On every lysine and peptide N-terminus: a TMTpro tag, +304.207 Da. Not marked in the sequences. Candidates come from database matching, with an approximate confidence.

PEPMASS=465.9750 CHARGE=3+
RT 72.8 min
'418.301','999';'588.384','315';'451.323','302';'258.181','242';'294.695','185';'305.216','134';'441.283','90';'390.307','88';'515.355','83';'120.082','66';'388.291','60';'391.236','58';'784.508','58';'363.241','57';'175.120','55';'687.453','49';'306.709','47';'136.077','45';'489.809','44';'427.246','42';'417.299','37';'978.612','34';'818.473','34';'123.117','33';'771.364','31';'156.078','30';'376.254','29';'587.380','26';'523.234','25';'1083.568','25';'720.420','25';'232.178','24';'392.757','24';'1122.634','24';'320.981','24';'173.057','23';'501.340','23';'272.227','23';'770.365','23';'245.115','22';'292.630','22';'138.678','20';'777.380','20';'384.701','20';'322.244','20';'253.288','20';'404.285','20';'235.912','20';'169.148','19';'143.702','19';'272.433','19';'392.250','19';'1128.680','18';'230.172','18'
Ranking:
1) LPPPVHK 99%
PTMs: only the fixed ones
Mass error: +9.8 ppm
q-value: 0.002
Protein: Centrobin (Cntrob, Q8CB62)
Residues: 745-751
Species: Mus musculus
Observed mass: 1394.903 Da
Interpreted peaks: {"y2^2": 294.695, "whole tag": 305.216, "a1": 390.307, "int. PPPV": 391.236, "y4^2": 392.757, "b1": 418.301, "y5^2": 441.283, "y1": 451.323, "y6^2": 489.809, "b2": 515.355, "y2": 588.384, "y3": 687.453, "y4": 784.508, "y6": 978.612}

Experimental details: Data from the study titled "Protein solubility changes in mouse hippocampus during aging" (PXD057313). The sample was prepared from Mus musculus. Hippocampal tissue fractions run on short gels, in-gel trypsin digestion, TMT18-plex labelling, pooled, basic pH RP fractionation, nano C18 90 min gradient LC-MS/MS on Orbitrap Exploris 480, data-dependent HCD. Recorded for this sample: run type: fraction series; material: hippocampus; fraction: 11. Proteolysis: trypsin. Spectra were recorded on Orbitrap Exploris 480 using HCD fragmentation.